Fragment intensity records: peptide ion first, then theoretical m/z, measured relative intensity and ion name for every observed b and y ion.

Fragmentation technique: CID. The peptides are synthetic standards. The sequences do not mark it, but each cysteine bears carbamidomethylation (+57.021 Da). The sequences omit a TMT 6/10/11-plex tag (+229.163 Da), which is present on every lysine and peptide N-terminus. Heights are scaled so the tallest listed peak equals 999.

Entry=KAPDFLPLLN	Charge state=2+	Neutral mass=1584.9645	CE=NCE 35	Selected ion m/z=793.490
m/z,Abund,Annotation
246.145,10,y2
456.282,150,y4
509.310,50,b5(2+)
565.852,420,b6(2+)
569.366,10,y5
587.428,30,b1
614.379,160,b7(2+)
658.465,50,b2
670.921,939,b8(2+)
716.434,20,y6
727.463,999,b9(2+)
870.545,100,b4
928.514,20,y8
999.551,10,y9
1017.613,50,b5
1130.697,450,b6
1340.834,10,b8

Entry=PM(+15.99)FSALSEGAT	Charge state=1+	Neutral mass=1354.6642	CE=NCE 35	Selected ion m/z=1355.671
m/z,Abund,Annotation
577.283,10,y6
621.327,30,b3
708.359,60,b4
735.352,20,y8
779.396,150,b5
892.480,300,b6
979.512,140,b7
1108.555,480,b8
1165.576,230,b9
1236.613,999,b10

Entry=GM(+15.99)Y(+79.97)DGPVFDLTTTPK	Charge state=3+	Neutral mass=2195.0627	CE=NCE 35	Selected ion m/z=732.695
m/z,Abund,Annotation
376.276,270,y1
434.227,10,b2
473.328,999,y2
502.795,10,y7(2+)
574.376,160,y3
576.329,40,y8(2+)
625.863,20,y9(2+)
674.390,30,y10(2+)
675.424,140,y4
677.257,50,b3
702.900,60,y11(2+)
760.414,20,y12(2+)
776.472,100,y5
792.284,20,b4
849.305,10,b5
889.556,10,y6
1004.583,10,y7
1045.426,50,b7
1192.495,20,b8
1307.522,40,b9
1420.606,10,b10

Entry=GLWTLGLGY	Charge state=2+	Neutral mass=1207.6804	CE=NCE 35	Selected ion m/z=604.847
m/z,Abund,Annotation
182.081,50,y1
239.103,474,y2
352.187,100,y3
400.276,50,b2
409.208,250,y4
522.292,225,y5
586.355,275,b3
623.340,125,y6
687.403,200,b4
800.487,474,b5
857.508,700,b6
970.592,999,b7
1027.614,225,b8

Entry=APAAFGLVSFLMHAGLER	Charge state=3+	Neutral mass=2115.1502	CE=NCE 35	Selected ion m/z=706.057
m/z,Abund,Annotation
273.156,27,y5(2+)
301.207,27,b1
304.162,40,y2
341.685,40,y6(2+)
407.205,80,y7(2+)
417.246,93,y3
463.747,160,y8(2+)
469.297,93,b3
474.267,306,y4
537.282,133,y9(2+)
540.334,280,b4
545.304,386,y5
580.798,280,y10(2+)
630.332,160,y11(2+)
682.363,773,y6
686.874,306,y12(2+)
687.403,999,b5
715.385,53,y13(2+)
744.424,653,b6
786.434,360,b13(2+)
788.919,53,y14(2+)
813.404,693,y7
821.952,506,b14(2+)
824.437,27,y15(2+)
850.463,160,b15(2+)
857.508,346,b7
859.956,80,y16(2+)
907.005,107,b16(2+)
908.482,120,y17(2+)
926.488,493,y8
956.577,160,b8
971.527,493,b17(2+)
1043.609,67,b9
1073.556,240,y9
1160.588,426,y10
1190.677,27,b10
1259.656,67,y11
1303.761,80,b11
1434.802,93,b12

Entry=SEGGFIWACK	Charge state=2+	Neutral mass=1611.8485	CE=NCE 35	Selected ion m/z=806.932
m/z,Abund,Annotation
317.202,120,b1
376.276,340,y1
446.245,310,b2
503.266,120,b3
536.306,529,y2
560.288,210,b4
607.344,619,y3
648.834,10,y9(2+)
707.356,759,b5
793.423,999,y4
820.440,569,b6
906.507,410,y5
1006.520,470,b7
1053.575,160,y6
1077.557,370,b8
1110.597,210,y7
1167.618,599,y8
1237.587,170,b9
1296.661,180,y9

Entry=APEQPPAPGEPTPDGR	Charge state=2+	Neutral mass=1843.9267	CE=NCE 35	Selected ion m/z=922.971
m/z,Abund,Annotation
301.207,230,b1
398.260,20,b2
444.220,60,y4
463.222,20,y9(2+)
527.303,350,b3
545.268,20,y5
595.794,190,y12(2+)
642.321,559,y6
655.361,769,b4
752.414,70,b5
771.363,20,y7
772.871,140,y15(2+)
828.385,20,y8
849.467,20,b6
925.437,50,y9
996.474,60,y10
1074.578,30,b9
1093.527,180,y11
1190.580,999,y12
1203.621,430,b10
1300.673,40,b11
1318.639,90,y13
1401.721,70,b12
1447.681,20,y14
1544.734,689,y15
1613.801,450,b14
1670.822,20,b15

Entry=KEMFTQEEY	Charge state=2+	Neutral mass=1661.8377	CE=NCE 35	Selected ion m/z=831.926
m/z,Abund,Annotation
497.793,120,b4(2+)
548.317,100,b5(2+)
587.428,70,b1
612.347,490,b6(2+)
669.273,20,y5
676.868,759,b7(2+)
716.471,100,b2
741.389,999,b8(2+)
847.511,80,b3
994.580,150,b4
1095.627,90,b5
1223.686,70,b6
1352.728,40,b7

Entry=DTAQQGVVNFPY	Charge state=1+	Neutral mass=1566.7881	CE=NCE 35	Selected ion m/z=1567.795
m/z,Abund,Annotation
517.282,30,b3
645.341,120,b4
773.399,200,b5
830.421,280,b6
929.489,480,b7
1028.557,430,b8
1142.600,609,b9
1289.669,999,b10
1386.721,30,b11

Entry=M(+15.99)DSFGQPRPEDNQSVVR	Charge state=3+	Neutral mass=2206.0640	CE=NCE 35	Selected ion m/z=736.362
m/z,Abund,Annotation
702.389,999,y6
753.348,500,b11(2+)
858.427,500,y15(2+)
1043.512,250,y9

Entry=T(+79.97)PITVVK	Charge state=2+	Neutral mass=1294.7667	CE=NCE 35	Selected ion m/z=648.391
m/z,Abund,Annotation
376.276,90,y1
411.184,470,b1
475.344,80,y2
574.413,60,y3
621.321,40,b3
675.460,70,y4
788.544,10,y5
885.597,999,y6
920.506,30,b6

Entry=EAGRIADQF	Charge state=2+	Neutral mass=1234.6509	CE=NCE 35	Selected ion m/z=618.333
m/z,Abund,Annotation
378.732,10,b5(2+)
414.250,20,b6(2+)
471.764,999,b7(2+)
535.793,120,b8(2+)
756.457,20,b5
827.494,20,b6
942.521,40,b7

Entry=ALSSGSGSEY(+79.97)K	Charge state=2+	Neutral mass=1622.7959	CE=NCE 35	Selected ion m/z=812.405
m/z,Abund,Annotation
301.207,699,b1
376.276,400,y1
414.291,999,b2
490.220,20,y6(2+)
501.323,809,b3
562.247,30,y8(2+)
588.355,539,b4
605.763,50,y9(2+)
619.305,649,y2
645.377,500,b5
662.305,60,y10(2+)
732.409,789,b6
748.348,679,y3
789.430,829,b7
835.380,400,y4
876.462,280,b8
892.401,480,y5
979.434,380,y6
1005.505,559,b9
1036.455,699,y7
1123.487,589,y8
1210.519,729,y9
1248.535,190,b10
1323.603,490,y10